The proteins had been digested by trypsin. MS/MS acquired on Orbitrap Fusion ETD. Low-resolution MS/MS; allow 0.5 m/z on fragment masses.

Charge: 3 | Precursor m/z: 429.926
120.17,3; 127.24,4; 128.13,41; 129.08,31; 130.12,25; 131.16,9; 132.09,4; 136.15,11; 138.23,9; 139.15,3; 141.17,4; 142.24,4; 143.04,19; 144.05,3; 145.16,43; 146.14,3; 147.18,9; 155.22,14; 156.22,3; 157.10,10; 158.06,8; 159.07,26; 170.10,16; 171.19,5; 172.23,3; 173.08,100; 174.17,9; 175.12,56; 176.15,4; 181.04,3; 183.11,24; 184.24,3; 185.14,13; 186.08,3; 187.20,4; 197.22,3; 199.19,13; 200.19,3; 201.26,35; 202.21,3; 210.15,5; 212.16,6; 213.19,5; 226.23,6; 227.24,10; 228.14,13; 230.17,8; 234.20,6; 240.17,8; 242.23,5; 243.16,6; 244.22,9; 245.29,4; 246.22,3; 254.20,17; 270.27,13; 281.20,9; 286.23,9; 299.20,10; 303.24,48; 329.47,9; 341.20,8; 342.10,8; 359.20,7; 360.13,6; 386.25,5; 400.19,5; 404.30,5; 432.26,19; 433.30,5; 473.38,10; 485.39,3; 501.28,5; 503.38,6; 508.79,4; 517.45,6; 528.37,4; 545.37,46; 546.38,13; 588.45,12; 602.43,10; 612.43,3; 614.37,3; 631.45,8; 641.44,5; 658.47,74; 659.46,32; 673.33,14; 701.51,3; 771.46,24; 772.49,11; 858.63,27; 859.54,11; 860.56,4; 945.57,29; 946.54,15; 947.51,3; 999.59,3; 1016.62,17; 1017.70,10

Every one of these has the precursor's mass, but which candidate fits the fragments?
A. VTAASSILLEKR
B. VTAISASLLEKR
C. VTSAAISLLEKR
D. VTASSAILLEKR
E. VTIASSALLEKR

A, i.e. VTAASSILLEKR. Counting the matched b and y ions gives 15 for A, 9 for B, 10 for C, 13 for D and 7 for E.

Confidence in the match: firm, 99%
Matched peaks: y1-H2O (157.10), a2 (173.08), y1 (175.12), b2-H2O (183.11), b2 (201.26), a3 (244.22), b3-H2O (254.20), y2-NH3 (286.23), y2 (303.24), y6++ (386.25), y3 (432.26), y3 M+1 (433.30), y8++ (473.38), y9++ (508.79), y4-NH3 (528.37), y4 (545.37), y4 M+1 (546.38), y5-NH3 (641.44), y5 (658.47), y5 M+1 (659.46), y6 (771.46), y6 M+1 (772.49), y7 (858.63), y7 M+1 (859.54), y8 (945.57), y8 M+1 (946.54), y9 (1016.62), y9 M+1 (1017.70)